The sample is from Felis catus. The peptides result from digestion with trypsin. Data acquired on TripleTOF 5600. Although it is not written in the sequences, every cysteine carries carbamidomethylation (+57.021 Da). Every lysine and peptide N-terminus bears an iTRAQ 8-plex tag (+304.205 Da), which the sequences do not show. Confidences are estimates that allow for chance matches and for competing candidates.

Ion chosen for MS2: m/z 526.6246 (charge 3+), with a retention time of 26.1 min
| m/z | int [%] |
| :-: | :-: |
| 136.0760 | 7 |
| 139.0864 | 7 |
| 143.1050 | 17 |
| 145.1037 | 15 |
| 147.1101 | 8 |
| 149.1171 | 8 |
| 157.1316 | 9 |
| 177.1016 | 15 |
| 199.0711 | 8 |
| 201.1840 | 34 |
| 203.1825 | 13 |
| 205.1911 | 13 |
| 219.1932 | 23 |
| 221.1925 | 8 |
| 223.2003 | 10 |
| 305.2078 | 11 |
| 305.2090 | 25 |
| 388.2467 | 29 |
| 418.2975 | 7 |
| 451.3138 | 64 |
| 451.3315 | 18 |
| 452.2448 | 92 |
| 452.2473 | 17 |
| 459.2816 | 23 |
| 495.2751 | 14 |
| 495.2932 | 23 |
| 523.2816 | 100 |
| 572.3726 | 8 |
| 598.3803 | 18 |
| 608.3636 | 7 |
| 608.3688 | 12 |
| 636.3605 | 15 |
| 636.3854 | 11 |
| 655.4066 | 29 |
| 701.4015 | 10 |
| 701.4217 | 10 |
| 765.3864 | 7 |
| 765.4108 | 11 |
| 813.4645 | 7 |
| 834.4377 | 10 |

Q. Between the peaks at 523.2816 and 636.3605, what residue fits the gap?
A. Taking the difference yields 113.0789, in agreement with leucine or isoleucine (L/I), residue mass 113.0841.

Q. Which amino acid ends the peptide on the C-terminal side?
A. Lysine (K)

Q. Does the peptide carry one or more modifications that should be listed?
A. Yes. Modification list: oxidation on M1.

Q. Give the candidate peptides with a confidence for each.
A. M(+15.99)AIESAGFK
Confidence: 0.99

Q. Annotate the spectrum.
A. b2 at 523.2816, y1 at 451.3138, y3 at 655.4066, cleaved tag at 305.2090, b2-CH4SO at 459.2816, a2 at 495.2932, y2 at 598.3803, b1 at 452.2473, b3 at 636.3605, a3 at 608.3688, b4 at 765.4108, b5-H2O at 834.4377, y5 at 813.4645

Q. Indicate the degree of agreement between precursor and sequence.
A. The expected m/z is 526.6321, making the error -14.2 ppm.

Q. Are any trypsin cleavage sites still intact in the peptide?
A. It has none.

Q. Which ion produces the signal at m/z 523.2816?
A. The peak at m/z 523.2816 is b2: the first 2 residues (MA), charge 1+.